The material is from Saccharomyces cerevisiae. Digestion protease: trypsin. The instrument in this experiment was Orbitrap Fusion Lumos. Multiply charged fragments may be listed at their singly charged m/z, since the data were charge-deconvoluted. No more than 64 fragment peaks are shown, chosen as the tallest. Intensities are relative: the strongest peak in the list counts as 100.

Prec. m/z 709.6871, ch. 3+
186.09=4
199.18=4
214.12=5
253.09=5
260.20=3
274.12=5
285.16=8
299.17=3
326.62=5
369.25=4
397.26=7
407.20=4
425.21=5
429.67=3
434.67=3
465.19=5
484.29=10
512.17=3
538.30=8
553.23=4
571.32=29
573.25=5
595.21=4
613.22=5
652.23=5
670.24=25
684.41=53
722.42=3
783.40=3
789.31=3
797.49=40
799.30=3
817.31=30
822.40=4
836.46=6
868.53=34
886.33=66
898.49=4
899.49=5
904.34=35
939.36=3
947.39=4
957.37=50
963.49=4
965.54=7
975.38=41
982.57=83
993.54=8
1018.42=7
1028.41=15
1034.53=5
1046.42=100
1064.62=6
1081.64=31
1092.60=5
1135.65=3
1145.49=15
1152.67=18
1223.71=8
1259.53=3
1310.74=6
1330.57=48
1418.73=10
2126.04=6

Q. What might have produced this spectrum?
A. HDDGSTGFSAAVNAILSSHLK
Match confidence: very strong, 99%
Lower-ranked matches: none

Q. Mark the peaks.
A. 186.09 int NA, 214.12 int VN, 253.09 b(2), 260.20 y(2), 285.16 int AVN, 299.17 int NAI, 326.62 b(7)-H2O 2+, 397.26 y(3), 425.21 int LSSH, 484.29 y(4), 512.17 b(5), 571.32 y(5), 573.25 b(12) 2+, 595.21 b(6)-H2O, 613.22 b(6), 652.23 b(7)-H2O, 670.24 b(7), 684.41 y(6), 789.31 a(8), 797.49 y(7), 799.30 b(8)-H2O, 817.31 b(8), 868.53 y(8), 886.33 b(9)-H2O, 904.34 b(9), 947.39 a(10), 957.37 b(10)-H2O, 965.54 y(9)-NH3, 975.38 b(10), 982.57 y(9), 1018.42 a(11), 1028.41 b(11)-H2O, 1046.42 b(11), 1064.62 y(10)-NH3, 1081.64 y(10), 1135.65 y(11)-NH3, 1145.49 b(12), 1152.67 y(11), 1223.71 y(12), 1259.53 b(13), 1310.74 y(13), 1330.57 b(14)

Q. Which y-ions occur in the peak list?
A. y2, y3, y4, y5, y6, y7, y8, y9, y10, y11, y12 and y13.

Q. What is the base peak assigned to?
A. mz=1046.42; ion=b(11); description=the first 11 residues (HDDGSTGFSAA), charge 1+

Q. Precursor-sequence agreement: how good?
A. The error is +0.1 ppm, given a calculated m/z of 709.6870.

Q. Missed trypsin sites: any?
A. Missed sites: 0.